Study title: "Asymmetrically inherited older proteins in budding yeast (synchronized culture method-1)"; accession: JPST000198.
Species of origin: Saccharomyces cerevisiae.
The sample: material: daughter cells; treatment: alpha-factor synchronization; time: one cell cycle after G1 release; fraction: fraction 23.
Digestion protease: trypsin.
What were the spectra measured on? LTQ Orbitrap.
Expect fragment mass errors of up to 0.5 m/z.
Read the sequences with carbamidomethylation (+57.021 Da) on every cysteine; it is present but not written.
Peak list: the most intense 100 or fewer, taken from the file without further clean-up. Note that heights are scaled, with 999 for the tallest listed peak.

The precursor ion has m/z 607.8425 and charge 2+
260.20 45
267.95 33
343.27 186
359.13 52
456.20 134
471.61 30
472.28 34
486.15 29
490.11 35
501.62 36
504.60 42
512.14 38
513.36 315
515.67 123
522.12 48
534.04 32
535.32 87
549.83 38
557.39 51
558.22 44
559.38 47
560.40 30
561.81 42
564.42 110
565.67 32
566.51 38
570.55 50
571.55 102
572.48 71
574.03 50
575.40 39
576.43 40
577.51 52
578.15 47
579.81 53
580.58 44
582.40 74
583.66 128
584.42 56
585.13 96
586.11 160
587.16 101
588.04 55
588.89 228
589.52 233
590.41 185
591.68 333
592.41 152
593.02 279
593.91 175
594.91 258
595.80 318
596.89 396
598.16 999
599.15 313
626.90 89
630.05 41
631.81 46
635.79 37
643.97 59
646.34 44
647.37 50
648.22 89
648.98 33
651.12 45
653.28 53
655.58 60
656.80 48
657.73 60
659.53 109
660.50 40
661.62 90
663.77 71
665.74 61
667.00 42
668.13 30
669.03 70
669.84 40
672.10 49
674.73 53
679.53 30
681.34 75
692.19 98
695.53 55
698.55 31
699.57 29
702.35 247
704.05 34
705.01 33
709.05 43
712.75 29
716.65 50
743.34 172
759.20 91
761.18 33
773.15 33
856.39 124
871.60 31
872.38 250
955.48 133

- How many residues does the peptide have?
  It has 11 residues.

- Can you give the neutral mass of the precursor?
  It is 1213.670 Da, since (m/z − 1.00728) × 2 gives that value.

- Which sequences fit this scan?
  #1 VCVIMVGLPAR (confidence 99%)

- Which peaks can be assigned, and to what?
  - y3, 343.27
- b3, 359.13
- y4, 456.20
- y5, 513.36
- b5-H2O, 585.13
- b6, 702.35
- y7, 743.34
- b7, 759.20
- y8, 856.39
- b8, 872.38
- y9, 955.48

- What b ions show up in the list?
  b3, b6, b7 and b8.

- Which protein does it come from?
  Fructose-2,6-bisphosphatase (FBP26, P32604), residues 14 to 24.